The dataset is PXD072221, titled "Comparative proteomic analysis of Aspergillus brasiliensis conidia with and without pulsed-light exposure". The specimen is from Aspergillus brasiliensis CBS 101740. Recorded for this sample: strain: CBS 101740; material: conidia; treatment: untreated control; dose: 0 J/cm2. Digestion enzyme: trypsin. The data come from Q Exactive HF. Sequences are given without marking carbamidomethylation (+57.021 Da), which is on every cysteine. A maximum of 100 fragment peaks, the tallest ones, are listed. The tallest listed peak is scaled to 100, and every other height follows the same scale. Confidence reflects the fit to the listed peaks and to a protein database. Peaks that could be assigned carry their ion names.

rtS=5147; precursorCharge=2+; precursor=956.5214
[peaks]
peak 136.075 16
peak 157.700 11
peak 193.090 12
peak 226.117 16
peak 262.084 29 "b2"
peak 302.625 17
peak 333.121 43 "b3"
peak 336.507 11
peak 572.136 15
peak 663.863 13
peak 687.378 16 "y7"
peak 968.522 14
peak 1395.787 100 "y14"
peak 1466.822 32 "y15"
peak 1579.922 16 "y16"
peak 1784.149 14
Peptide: M[+15.9949]NAIAPNLTALVGDLVGAR, 90%
Modifications: oxidation on M1
Molecular formula: C82H142N24O26S
Monoisotopic mass: 1911.0248 Da
Precursor error: +1.8 ppm
Explained intensity: 63%
Backbone bonds with an ion: 5 of 18
Protein match: Nucleolar protein 58 (ASPBRDRAFT_116204, A0A1L9UW21)
Protein positions: 282-300
Organism: Aspergillus brasiliensis
Precursor neutral mass: 1911.028 Da
Residues whose order the peaks leave open: M1-N2, P6-V12, G13-R19